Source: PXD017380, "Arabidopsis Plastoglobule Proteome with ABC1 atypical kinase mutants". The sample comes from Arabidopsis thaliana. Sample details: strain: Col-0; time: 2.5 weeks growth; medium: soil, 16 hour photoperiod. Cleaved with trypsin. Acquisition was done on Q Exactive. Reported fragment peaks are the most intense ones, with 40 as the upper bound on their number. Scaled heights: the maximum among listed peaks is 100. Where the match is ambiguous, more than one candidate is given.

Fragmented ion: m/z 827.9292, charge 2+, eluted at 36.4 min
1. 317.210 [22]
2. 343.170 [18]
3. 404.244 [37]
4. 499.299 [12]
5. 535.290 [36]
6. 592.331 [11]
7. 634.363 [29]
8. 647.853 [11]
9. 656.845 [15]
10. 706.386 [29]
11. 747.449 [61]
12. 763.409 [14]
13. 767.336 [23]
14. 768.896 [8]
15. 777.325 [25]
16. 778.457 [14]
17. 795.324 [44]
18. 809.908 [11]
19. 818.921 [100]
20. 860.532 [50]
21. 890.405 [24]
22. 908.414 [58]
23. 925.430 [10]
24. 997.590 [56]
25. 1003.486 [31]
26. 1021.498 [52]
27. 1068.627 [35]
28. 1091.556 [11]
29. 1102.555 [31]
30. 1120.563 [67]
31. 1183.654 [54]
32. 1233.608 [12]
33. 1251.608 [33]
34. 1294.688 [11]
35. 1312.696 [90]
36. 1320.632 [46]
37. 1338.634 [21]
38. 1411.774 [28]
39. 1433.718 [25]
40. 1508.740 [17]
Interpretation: ENVEDAHILVMSLGK
Posterior probability: 0.99
Calculated monoisotopic mass: 1653.8396 Da
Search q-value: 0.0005
Neutral mass: 1653.844 Da
Assignments: 499.299: y9++, 535.290: y5, 592.331: y11++, 634.363: y6, 647.853: y12-H2O++, 656.845: y12++, 706.386: y13++, 747.449: y7, 763.409: y14++, 767.336: a7, 777.325: b7-H2O, 795.324: b7, 818.921: precursor-H2O++, 860.532: y8, 890.405: b8-H2O, 908.414: b8, 997.590: y9, 1003.486: b9-H2O, 1021.498: b9, 1068.627: y10, 1102.555: b10-H2O, 1120.563: b10, 1183.654: y11, 1233.608: b11-H2O, 1251.608: b11, 1294.688: y12-H2O, 1312.696: y12, 1320.632: b12-H2O, 1338.634: b12, 1411.774: y13, 1433.718: b13-H2O, 1508.740: b14